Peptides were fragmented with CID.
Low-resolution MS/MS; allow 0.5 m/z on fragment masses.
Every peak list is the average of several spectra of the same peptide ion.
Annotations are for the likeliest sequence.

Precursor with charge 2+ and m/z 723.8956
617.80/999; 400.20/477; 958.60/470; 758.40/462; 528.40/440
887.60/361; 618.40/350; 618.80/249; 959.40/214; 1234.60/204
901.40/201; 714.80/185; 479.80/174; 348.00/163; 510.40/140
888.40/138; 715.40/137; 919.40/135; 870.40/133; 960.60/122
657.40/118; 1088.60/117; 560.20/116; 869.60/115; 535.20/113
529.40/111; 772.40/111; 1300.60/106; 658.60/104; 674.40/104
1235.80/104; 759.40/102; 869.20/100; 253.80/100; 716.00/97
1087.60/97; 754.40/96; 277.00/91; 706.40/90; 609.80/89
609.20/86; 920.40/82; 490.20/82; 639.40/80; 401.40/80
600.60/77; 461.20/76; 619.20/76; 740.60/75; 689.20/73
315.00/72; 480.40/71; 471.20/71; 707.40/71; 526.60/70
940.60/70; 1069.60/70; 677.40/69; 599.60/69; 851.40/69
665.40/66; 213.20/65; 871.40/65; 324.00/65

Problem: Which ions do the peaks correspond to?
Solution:
m/z 400.20: y(4)+
m/z 528.40: y(5)+ +K
m/z 657.40: y(6)+ +E
m/z 758.40: y(7)+ +T
m/z 887.60: y(8)+ +E
m/z 958.60: y(9)+ +A
m/z 479.80: y(9)++
m/z 1087.60: y(10)+ +E
m/z 1234.60: y(11)+ +F
m/z 617.80: y(11)++
m/z 674.40: y(12)++ +I
m/z 213.20: b(2)+ +VI
m/z 560.20: b(5)+ +FEA
m/z 689.20: b(6)+ +E
m/z 919.40: b(8)+ +TE
m/z 1300.60: b(12)+
m/z 510.40: y(5)-H2O+
m/z 639.40: y(6)-H2O+
m/z 870.40: y(8)-NH3+
m/z 940.60: y(9)-H2O+
m/z 1069.60: y(10)-H2O+
m/z 665.40: y(12)-H2O++
m/z 471.20: b(4)-H2O+
m/z 772.40: b(7)-H2O+
m/z 901.40: b(8)-H2O+
m/z 461.20: a(4)+
m/z 714.80: parent-H2O++
m/z 401.40: y(4)+ isotope
m/z 529.40: y(5)+ isotope
m/z 759.40: y(7)+ isotope
m/z 871.40: y(8)-NH3+ isotope
m/z 888.40: y(8)+ isotope
m/z 920.40: b(8)+ isotope
m/z 959.40: y(9)+ isotope

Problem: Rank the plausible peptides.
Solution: VIFEAETEKPGVK, 99%

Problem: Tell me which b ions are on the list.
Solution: b2, b5, b6, b8 and b12.

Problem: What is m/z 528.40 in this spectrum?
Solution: That peak, m/z 528.40, is y(5)+: the last 5 residues (KPGVK), charge 1+.